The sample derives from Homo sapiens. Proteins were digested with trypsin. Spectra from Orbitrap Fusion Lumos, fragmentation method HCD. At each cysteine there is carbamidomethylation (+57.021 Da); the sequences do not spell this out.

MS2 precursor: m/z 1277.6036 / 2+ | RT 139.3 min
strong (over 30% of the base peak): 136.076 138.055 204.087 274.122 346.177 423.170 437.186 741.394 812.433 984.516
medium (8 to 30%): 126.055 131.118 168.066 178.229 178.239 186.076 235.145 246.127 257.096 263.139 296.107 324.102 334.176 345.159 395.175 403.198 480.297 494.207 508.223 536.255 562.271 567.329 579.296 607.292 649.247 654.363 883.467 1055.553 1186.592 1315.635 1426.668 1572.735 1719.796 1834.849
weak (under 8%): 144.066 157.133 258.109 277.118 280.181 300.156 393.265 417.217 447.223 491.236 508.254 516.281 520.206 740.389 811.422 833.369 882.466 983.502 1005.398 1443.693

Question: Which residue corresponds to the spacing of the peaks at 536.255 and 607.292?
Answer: The gap comes to 71.037. The residue that fits is alanine (A), residue mass 71.037.

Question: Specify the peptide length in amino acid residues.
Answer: Peptide length = 23 residues.

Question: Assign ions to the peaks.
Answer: y2 at 280.181 | y3 at 393.265 | y4 at 480.297 | y5 at 567.329 | y6 at 654.363 | y7 at 741.394 | y8 at 812.433 | y9 at 883.467 | y10 at 984.516 | y11 at 1055.553 | y12 at 1186.592 | y13 at 1315.635 | y14 at 1443.693 | y15 at 1572.735 | y16 at 1719.796 | y17 at 1834.849 | b2 at 274.122 | b3 at 437.186 | b4 at 536.255 | b5 at 607.292 | y14-NH3 at 1426.668 | a2 at 246.127 | a5 at 579.296 | int YV-CO at 235.145 | int EQ at 258.109 | int YV at 263.139 | int FE at 277.118 | int CY-CO at 296.107 | int ALD at 300.156 | int CY at 324.102 | int YVA at 334.176 | int CYV at 423.170 | int ALDF at 447.223 | int CYVA at 494.207 | int DFEQ at 520.206 | Imm-Y at 136.076

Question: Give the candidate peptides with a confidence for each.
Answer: LCYVALDFEQEMATAASSSSLEK[Label:2H(4)] (confident)

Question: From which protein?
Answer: Actin, cytoplasmic 2 (ACTG1, P63261), residues 216 to 238; number of other genes with the same peptide: 2.